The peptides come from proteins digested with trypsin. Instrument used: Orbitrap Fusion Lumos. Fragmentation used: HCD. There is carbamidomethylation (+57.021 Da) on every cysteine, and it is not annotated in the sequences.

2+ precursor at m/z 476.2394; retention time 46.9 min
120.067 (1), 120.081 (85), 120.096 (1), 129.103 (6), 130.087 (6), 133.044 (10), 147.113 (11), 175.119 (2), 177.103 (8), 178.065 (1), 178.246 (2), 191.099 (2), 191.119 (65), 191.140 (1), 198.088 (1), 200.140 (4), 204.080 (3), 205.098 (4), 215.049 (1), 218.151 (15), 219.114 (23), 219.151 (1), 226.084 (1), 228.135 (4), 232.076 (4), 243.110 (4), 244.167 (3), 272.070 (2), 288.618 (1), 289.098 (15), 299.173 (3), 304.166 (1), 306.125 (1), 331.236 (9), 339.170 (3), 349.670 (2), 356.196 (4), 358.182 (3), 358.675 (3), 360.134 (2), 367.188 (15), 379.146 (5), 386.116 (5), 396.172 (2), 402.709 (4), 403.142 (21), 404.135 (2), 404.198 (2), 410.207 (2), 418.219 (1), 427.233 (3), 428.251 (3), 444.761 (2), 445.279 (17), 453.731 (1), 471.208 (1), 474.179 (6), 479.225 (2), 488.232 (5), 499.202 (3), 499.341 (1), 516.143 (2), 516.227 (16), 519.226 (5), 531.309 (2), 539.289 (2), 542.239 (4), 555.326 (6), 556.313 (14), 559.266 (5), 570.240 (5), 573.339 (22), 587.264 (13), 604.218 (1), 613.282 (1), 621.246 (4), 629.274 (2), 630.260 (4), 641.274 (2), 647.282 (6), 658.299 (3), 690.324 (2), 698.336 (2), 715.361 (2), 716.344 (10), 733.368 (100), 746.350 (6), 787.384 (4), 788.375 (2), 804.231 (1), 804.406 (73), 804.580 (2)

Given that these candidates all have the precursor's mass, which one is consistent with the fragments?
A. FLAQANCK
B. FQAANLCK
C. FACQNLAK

The peptide is FACQNLAK (C). For the b and y ions, the match counts are 3 for A, 3 for B and 12 for C.

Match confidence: 99%
Annotation: y6 (733.37); Imm-F (120.08); y7 (804.41); a2 (191.12); b2 (219.11); y5 (573.34); int. CQN (403.14); y4 (445.28); int. CQNL (516.23); y2 (218.15); int. CQ (289.10); y6++ (367.19); y5-NH3 (556.31); y1 (147.11); y6-NH3 (716.34); Imm-C(cam) (133.04); y3 (331.24); int. ACQN (474.18); y1-H2O (129.10); y1-NH3 (130.09); b3 (379.15); y2-H2O (200.14); int. AC (232.08); b5 (621.25); y7-NH3 (787.38); int. NL (228.14); int. QNL (356.20); y7++ (402.71); int. QN (243.11); int. NLA (299.17); y4-NH3 (428.25); y6-NH3++ (358.68); int. QNLA (427.23); int. AC-CO (204.08); int. ACQ (360.13); b5-NH3 (604.22)